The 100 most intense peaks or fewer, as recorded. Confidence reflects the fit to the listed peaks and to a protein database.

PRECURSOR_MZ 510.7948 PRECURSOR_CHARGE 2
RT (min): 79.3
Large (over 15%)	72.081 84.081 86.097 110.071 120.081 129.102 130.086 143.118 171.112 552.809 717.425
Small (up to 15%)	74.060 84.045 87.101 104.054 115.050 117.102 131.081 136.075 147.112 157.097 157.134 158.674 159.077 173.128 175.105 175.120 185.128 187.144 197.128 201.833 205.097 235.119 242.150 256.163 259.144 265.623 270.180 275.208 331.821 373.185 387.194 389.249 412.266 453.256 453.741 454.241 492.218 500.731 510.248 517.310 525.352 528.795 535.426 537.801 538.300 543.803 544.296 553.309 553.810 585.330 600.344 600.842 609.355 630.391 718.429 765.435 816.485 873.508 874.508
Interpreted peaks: 175.120 = y1 | 389.249 = y3 | 517.310 = y4 | 630.391 = y5 | 717.425 = y6 | 816.485 = y7 | 873.508 = y8 | 205.097 = b2 | 373.185 = b4-H2O | 129.102 = internal-GV-CO | 157.097 = internal-GV | 242.150 = internal-IQ | 72.081 = Imm-V | 74.060 = Imm-T | 84.045 = Imm-Q-NH3 | 86.097 = Imm-L/I | 120.081 = Imm-F | 87.101 = Imm-L/I isotope | 718.429 = y6 isotope | 874.508 = y8 isotope
Best match: FGVSIQTIR (99%)
Calculated mass: 1019.5764 Da; Precursor error: -1.3 ppm; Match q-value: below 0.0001; Protein's organism: Bacillus atrophaeus; Measured neutral mass: 1019.575 Da; Residues whose order the peaks leave open: T7-I8

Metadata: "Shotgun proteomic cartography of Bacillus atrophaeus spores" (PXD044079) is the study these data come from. This sample is of Bacillus atrophaeus ATCC 9372 origin. Sample conditions: strain: ATCC 9372; material: spores; extract: SDS-PAGE single band, trypsin digest. Enzyme used for proteolysis: trypsin. Mass spectrometer used: Q Exactive HF.